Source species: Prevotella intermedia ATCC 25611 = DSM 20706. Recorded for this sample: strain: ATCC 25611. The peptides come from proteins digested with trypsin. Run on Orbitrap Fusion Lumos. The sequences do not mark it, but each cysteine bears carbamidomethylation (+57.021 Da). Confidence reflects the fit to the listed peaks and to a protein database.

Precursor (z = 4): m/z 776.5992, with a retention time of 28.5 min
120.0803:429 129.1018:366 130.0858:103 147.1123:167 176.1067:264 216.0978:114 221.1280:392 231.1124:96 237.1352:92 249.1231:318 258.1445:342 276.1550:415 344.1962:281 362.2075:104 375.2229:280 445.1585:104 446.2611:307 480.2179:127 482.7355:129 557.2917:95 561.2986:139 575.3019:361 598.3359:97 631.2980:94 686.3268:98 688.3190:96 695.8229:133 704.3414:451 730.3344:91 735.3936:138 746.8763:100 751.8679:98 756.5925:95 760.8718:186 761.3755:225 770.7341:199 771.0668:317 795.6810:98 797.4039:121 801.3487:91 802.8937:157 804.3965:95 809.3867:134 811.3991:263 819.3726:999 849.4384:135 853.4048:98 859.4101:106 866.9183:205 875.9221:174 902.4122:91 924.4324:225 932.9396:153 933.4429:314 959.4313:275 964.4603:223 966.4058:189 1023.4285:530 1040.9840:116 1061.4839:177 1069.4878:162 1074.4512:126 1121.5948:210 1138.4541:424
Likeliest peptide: FTIVHHNN(deam)GKEEITENTDGM(ox)DEEAVEK - strong, 95%
Modifications: deamidation on N8 and oxidation on M20
Molecular formula: C129H199N35O52S
Monoisotopic mass: 3102.3724 Da
Precursor error: -1.5 ppm
Share of listed intensity explained: 81%
Measured neutral mass: 3102.368 Da
Residues the ladder does not order: F1-T2, V4-H5, G9-I13
Explained peaks:
y1 +K 147.1123
y2 +E 276.1550
y3 +V 375.2229
y4 +A 446.2611
y5 +E 575.3019
y6 +E 704.3414
y7 +D 819.3726
y8 +M(ox) 966.4058
y9 +G 1023.4285
y10 +D 1138.4541
b2 +FT 249.1231
b3 +I 362.2075
b5 +VH 598.3359
b6 +H 735.3936
b7 +N 849.4384
b8 +N(deam) 964.4603
b8²⁺ 482.7355
b13²⁺ 760.8718
b14²⁺ +T 811.3991
b15²⁺ +E 875.9221
b16²⁺ +N 932.9396
b18²⁺ +TD 1040.9840
b19²⁺ +G 1069.4878
y1-H2O 129.1018
y1-NH3 130.0858
y2-H2O 258.1445
y5-H2O 557.2917
y6-H2O 686.3268
y8-CH4SO 902.4122
y9-CH4SO 959.4313
y10-CH4SO 1074.4512
b2-H2O 231.1124
b3-H2O 344.1962
b11-NH3²⁺ 631.2980
b12-NH3²⁺ 695.8229
b13-H2O²⁺ 751.8679
b14-NH3²⁺ 802.8937
b15-H2O²⁺ 866.9183
b16-NH3²⁺ 924.4324
a2 221.1280
internal NT 216.0978
internal VH 237.1352
internal DEEA 445.1585
immonium F 120.0803
b13²⁺ iso1 761.3755
b16²⁺ iso1 933.4429